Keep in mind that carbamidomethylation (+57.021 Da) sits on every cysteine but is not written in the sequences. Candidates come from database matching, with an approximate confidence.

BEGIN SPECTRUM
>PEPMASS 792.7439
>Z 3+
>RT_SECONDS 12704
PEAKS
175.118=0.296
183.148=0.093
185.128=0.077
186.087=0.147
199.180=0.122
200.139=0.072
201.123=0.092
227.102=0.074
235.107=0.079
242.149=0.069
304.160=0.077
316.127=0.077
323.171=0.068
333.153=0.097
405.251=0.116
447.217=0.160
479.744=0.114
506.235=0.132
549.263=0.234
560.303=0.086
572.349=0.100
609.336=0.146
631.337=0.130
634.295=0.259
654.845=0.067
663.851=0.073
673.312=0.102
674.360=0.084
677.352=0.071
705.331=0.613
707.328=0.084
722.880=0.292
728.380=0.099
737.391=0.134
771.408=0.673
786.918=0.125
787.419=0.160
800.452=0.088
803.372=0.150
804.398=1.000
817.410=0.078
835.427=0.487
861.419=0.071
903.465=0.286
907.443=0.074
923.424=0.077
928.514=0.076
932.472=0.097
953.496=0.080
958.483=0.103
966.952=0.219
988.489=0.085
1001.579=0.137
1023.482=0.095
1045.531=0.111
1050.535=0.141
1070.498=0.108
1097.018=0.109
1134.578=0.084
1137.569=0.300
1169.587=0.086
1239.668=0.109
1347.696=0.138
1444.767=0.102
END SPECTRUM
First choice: SAKPPQPEPPPISFVVAQMAER
Confidence: 90%
Modified residues: none | Chemical formula: C107H170N28O31S | Monoisotopic mass: 2375.2308 Da | Bonds covered: 14 of 21 | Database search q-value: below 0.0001 | Measured neutral mass: 2375.210 Da | Residues whose order the peaks leave open: S1-K3, P4-Q6, P7-E8, P11-I12, M19-A20
Ions assigned: 175.12 (y(1)) | 304.16 (y(2)) | 506.24 (y(4)) | 634.30 (y(5)) | 705.33 (y(6)) | 804.40 (y(7)) | 903.47 (y(8)) | 1050.54 (y(9)) | 1137.57 (y(10)) | 1347.70 (y(12)) | 674.36 (y(12) 2+) | 1444.77 (y(13)) | 722.88 (y(13) 2+) | 771.41 (y(14) 2+) | 1045.53 (y(19) 2+) | 609.34 (b(6)) | 835.43 (b(8)) | 932.47 (b(9)) | 1239.67 (b(12)) | 663.85 (b(13) 2+) | 737.39 (b(14) 2+) | 786.92 (b(15) 2+) | 988.49 (y(18)-NH3 2+) | 817.41 (b(8)-H2O) | 654.85 (b(13)-H2O 2+) | 728.38 (b(14)-H2O 2+) | 200.14 (internal-AK) | 201.12 (internal-IS) | 227.10 (internal-PE) | 235.11 (internal-SF) | 323.17 (internal-PPQ) | 405.25 (internal-PPPI) | 549.26 (internal-PPQPE) | 787.42 (b(15) 2+ isotope)

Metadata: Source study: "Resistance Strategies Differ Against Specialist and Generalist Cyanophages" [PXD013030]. Experimental condition: organism: Synechococcus; treatment: cyanophage infection. The digestion used trypsin. The spectra come from Q Exactive, and fragmentation was by HCD.